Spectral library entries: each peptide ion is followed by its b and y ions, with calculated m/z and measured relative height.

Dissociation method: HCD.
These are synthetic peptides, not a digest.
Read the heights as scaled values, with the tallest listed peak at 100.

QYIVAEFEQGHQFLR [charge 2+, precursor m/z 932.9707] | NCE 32
1573.81 ... 19 y13
1460.73 ... 60 y12
1361.66 ... 100 y11
1290.62 ... 48 y10
1161.58 ... 70 y9
1014.51 ... 40 y8
885.47 ... 32 y7
787.41 ... 6 y13++
757.41 ... 39 y6
730.87 ... 4 y12++
700.39 ... 14 y5
681.33 ... 12 y11++
563.33 ... 22 y4
435.27 ... 16 y3
405.21 ... 83 b3
292.13 ... 89 b2
288.20 ... 5 y2
175.12 ... 23 y1

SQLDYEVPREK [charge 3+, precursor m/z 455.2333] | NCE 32
1035.51 ... 12 y8
920.48 ... 16 y7
757.42 ... 29 y6
736.31 ... 1 b6
638.83 ... 1 y10++
628.38 ... 36 y5
607.27 ... 2 b5
574.80 ... 9 y9++
529.31 ... 100 y4
518.26 ... 12 y8++
460.75 ... 17 y7++
444.21 ... 2 b4
432.26 ... 3 y3
379.21 ... 2 y6++
329.18 ... 2 b3
314.69 ... 4 y5++
265.16 ... 6 y4++
216.10 ... 34 b2
147.11 ... 3 y1

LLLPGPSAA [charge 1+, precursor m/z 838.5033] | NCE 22
749.46 ... 5 b8
725.42 ... 1 y8
678.42 ... 1 b7
612.34 ... 13 y7
591.39 ... 1 b6
499.25 ... 100 y6
494.33 ... 2 b5
437.31 ... 1 b4
402.20 ... 1 y5
345.18 ... 2 y4
340.26 ... 1 b3
227.18 ... 1 b2